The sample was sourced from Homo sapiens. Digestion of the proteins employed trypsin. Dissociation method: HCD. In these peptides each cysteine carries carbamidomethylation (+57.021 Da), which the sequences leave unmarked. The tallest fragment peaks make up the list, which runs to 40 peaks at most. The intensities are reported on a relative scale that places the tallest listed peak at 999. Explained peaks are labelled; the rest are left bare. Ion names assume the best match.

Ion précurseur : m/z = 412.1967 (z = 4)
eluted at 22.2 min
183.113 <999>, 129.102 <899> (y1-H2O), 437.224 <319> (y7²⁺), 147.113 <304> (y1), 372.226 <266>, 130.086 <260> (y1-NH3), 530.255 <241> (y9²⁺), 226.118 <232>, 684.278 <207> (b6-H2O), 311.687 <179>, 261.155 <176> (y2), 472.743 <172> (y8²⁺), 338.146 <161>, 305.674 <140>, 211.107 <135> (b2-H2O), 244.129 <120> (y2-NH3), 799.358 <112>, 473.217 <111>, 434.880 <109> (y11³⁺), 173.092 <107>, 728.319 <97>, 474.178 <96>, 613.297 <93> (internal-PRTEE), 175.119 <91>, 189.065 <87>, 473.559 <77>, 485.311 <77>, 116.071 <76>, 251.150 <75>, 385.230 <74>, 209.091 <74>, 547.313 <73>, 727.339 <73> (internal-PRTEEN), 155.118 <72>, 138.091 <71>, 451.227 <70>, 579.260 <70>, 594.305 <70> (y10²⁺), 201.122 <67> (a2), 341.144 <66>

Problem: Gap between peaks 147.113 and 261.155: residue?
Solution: The residue matching the gap of 114.042 is asparagine (N), residue mass 114.043.

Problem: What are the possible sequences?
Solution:
1. EVDDKDAPRTEENK: near certain, 99%

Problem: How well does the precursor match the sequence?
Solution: m/z calculated: 412.1971. Resulting error: -0.9 ppm.

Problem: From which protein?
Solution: Splicing regulatory glutamine/lysine-rich protein 1 (SREK1, Q8WXA9), residues 474 to 487.

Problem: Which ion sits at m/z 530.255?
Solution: m/z 530.255 is labelled y9²⁺, which refers to the last 9 residues (DAPRTEENK), charge 2+.

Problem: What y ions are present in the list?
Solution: y1, y2, y7, y8, y9, y10 and y11.